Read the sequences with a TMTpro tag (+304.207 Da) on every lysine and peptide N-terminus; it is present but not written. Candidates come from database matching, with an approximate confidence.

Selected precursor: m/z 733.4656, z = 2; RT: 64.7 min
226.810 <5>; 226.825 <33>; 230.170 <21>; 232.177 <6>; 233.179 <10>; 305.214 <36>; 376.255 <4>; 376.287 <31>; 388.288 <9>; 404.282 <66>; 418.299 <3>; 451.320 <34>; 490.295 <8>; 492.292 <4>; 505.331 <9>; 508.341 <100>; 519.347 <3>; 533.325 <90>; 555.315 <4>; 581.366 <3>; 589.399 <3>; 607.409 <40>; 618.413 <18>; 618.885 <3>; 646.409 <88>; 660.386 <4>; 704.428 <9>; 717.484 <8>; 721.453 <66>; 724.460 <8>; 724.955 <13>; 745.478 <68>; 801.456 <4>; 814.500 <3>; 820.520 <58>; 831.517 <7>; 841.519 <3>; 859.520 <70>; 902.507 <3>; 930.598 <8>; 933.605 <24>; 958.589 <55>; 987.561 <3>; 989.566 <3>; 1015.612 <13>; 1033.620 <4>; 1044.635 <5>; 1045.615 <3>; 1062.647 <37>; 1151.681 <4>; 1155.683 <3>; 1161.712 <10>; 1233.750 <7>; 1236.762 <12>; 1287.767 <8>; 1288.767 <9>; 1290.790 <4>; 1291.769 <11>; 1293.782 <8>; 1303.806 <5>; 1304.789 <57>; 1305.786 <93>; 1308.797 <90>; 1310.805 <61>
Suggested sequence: VEIVNVGK (prob. 65%); VELVNVGK (prob. 35%)
Measured neutral mass: 1464.917 Da
Fragment assignments (top candidate):
| m/z | ion |
|---|---|
| 508.341 | y2 |
| 533.325 | b2 |
| 646.409 | b3 |
| 859.520 | b5 |
| 745.478 | b4 |
| 404.282 | b1 |
| 721.453 | y4 |
| 820.520 | y5 |
| 958.589 | b6 |
| 607.409 | y3 |
| 1062.647 | y7 |
| 305.214 | intact tag |
| 451.320 | y1 |
| 376.287 | a1 |
| 933.605 | y6 |
| 618.413 | a3 |
| 724.955 | p-NH3++ |
| 1015.612 | b7 |
| 505.331 | a2 |
| 704.428 | y4-NH3 |
| 930.598 | a6 |
| 724.460 | p-H2O++ |
| 717.484 | a4 |
| 1044.635 | y7-H2O |
| 1045.615 | y7-NH3 |
| 589.399 | y3-H2O |

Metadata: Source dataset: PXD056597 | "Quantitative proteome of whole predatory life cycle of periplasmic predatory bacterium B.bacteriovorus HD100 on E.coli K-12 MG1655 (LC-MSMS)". Species of origin: Bdellovibrio bacteriovorus HD100. The sample: strain: HD100 and K-12 MG1655; material: cell pellet; genotype: wild type; medium: Ca/HEPES buffer. Digested with trypsin. MS instrument: Orbitrap Fusion Lumos.